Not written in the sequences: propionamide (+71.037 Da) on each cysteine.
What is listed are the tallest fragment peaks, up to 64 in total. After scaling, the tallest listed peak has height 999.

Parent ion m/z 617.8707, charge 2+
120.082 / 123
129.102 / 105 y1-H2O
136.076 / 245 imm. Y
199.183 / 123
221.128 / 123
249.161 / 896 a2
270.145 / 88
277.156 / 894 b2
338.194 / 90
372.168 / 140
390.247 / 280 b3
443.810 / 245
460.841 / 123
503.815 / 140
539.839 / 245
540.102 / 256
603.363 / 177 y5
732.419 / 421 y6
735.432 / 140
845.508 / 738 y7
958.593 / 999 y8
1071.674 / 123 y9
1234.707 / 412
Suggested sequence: YLLLEELLTK
P(correct): 99%
Modifications: none
Elemental formula: C59H99N11O17
Theoretical neutral mass: 1233.7220 Da
Backbone bonds with an ion: 5 of 9
From protein: BCL2 associated athanogene 3 (A0A8C4DTA6)
Residues: 458-467
Neutral mass: 1233.727 Da

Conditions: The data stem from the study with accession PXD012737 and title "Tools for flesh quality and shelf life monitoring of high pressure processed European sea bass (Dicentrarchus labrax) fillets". Source species: Dicentrarchus labrax. Recorded for this sample: run type: pooled QC. Digestion was done with trypsin. Analysis was carried out on TripleTOF 5600.